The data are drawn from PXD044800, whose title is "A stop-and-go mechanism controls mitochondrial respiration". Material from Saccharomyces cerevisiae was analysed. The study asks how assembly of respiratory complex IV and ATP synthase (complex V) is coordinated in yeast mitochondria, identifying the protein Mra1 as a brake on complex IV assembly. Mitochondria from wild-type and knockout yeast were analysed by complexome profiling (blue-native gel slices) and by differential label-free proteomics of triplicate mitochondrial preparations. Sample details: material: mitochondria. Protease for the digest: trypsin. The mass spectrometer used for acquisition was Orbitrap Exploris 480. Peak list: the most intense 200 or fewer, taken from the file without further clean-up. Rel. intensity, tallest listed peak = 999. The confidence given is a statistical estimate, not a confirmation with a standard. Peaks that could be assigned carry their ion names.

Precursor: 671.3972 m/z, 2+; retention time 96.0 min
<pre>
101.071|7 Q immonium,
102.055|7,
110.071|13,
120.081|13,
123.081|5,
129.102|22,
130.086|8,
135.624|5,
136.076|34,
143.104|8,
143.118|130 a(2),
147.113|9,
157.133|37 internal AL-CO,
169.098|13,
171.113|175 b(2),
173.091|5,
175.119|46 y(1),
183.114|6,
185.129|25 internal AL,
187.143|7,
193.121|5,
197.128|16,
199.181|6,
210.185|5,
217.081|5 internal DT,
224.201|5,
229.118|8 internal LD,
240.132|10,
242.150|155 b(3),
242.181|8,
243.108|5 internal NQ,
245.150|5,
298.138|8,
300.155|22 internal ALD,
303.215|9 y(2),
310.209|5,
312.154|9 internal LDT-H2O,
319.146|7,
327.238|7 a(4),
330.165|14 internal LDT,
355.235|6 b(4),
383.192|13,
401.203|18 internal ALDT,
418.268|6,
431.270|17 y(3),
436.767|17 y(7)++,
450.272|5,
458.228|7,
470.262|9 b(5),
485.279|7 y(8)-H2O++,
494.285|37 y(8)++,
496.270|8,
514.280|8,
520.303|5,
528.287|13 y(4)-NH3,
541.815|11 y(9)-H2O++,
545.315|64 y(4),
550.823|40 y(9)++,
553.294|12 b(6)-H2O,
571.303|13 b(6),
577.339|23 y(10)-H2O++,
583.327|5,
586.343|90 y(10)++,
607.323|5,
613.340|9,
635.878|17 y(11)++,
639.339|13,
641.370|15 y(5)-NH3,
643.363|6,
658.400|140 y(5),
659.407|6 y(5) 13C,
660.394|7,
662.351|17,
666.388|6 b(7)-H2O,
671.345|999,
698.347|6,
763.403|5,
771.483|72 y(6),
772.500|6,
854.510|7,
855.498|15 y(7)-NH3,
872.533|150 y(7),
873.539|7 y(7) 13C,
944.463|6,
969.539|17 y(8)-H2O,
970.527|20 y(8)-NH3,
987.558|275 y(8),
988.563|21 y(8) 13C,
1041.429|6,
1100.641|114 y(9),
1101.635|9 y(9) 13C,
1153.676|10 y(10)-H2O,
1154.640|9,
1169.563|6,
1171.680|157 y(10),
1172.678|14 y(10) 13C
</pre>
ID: AVALDTILNQKR 99%
Modified residues: none; Molecular formula: C58H104N18O18; Matched intensity: 60%; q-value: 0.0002; From protein: ATP synthase subunit alpha, mitochondrial (ATP1, P07251); Residues whose order the peaks leave open: none